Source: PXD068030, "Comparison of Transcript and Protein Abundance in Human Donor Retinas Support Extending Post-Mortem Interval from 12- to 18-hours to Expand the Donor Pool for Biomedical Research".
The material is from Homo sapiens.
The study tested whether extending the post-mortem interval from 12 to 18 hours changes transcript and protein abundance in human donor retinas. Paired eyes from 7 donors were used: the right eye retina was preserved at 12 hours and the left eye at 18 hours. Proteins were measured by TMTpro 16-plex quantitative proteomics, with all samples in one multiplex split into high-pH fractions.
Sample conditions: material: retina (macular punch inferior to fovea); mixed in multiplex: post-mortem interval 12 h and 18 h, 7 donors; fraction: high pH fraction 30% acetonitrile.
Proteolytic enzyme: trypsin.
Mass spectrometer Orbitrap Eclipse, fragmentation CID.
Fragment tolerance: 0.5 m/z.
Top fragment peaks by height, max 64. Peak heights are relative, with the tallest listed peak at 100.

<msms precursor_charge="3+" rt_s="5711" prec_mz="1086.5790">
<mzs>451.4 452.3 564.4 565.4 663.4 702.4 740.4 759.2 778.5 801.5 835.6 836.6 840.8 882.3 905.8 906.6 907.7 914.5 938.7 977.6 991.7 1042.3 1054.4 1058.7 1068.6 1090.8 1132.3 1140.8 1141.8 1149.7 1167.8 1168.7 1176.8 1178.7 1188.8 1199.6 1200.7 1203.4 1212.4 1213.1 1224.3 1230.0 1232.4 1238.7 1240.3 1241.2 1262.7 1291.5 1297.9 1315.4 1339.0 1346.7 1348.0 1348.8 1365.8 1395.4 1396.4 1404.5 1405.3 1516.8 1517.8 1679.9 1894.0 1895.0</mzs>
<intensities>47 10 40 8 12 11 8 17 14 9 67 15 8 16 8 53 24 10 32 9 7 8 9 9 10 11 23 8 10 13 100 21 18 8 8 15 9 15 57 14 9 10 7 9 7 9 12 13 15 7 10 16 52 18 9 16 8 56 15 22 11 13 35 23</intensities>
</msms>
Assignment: (tmtpro)-NASYSDSGLFGIYTISQATAAGDVIK(tmtpro) - 0.99
PTMs: a TMTpro tag on the N-terminus and a TMTpro tag on K26 | Monoisotopic mass: 3256.7113 Da | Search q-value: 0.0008 | Protein: Cytochrome b-c1 complex subunit 2, mitochondrial (UQCRC2, P22695) | Protein positions: 327-352 | Taxon: Homo sapiens | Neutral mass: 3256.715 Da | Cleavage: one end was not made by the enzyme
Explained peaks: y1 at 451.4; y2 at 564.4; y3 at 663.4; y4 at 778.5; y5 at 835.6; y6 at 906.6; y7 at 977.6; y9 at 1149.7; b4 at 740.4; b9 at 1199.6; b10 at 1346.7; b11++ at 702.4; b12 at 1516.8; b13 at 1679.9; b13++ at 840.8; b15 at 1894.0; b18++ at 1090.8; b20++ at 1176.8; b21++ at 1212.4; b24++ at 1348.0; b25++ at 1404.5; b8-H2O at 1068.6; b14-H2O++ at 882.3; b15-H2O++ at 938.7; b19-H2O++ at 1132.3; b20-H2O++ at 1167.8; b21-H2O++ at 1203.4; b24-H2O++ at 1339.0; b25-H2O++ at 1395.4; a6 at 914.5; y1 isotope at 452.3; y2 isotope at 565.4; y5 isotope at 836.6; y6 isotope at 907.7; b9 isotope at 1200.7; b12 isotope at 1517.8; b15 isotope at 1895.0